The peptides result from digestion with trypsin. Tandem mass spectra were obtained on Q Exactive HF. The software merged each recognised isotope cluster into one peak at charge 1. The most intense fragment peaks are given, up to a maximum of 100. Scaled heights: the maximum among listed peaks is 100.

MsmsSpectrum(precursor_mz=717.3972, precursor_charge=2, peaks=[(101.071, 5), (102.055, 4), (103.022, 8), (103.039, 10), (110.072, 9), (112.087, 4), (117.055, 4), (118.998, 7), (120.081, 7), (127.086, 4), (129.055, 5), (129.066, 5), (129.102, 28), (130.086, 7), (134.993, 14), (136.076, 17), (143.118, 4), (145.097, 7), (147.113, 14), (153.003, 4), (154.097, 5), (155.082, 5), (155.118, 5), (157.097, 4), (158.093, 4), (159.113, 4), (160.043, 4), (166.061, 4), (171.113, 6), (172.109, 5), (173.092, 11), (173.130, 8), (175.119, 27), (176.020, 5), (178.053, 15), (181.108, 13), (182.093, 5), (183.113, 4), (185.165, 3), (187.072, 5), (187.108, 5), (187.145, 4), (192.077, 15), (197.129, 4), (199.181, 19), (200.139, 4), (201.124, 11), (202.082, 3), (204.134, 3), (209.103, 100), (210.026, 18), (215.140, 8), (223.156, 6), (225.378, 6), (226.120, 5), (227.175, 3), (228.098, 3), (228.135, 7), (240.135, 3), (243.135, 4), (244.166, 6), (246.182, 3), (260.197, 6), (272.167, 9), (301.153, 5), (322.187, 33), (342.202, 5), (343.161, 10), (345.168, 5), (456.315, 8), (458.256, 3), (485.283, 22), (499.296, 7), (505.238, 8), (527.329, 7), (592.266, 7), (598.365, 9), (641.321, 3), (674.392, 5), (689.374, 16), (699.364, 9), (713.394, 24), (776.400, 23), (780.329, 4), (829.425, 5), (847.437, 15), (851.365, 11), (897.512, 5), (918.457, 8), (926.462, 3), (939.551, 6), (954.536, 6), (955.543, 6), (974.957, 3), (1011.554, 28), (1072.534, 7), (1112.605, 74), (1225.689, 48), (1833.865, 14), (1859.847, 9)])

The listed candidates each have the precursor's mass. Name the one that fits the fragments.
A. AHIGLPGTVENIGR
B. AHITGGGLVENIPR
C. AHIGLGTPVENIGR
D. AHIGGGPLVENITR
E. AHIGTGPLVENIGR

Choice B, AHITGGGLVENIPR. Match counts for b and y ions: 5 for A, 10 for B, 5 for C, 5 for D and 7 for E.

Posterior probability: 99%
Fragment assignments: 102.055 (immonium E), 110.072 (immonium H), 112.087 (immonium R-NH3), 158.093 (y_1-NH3+), 175.119 (y_1+), 181.108 (a_2+), 209.103 (b_2+), 228.135 (int(GGL)), 272.167 (y_2+), 322.187 (b_3+), 342.202 (int(LVE)), 343.161 (int(VEN)), 499.296 (y_4+), 689.374 (b_8-H2O+), 897.512 (y_8+), 954.536 (y_9+), 955.543 (y_9+ iso1), 1011.554 (y_10+), 1112.605 (y_11+), 1225.689 (y_12+)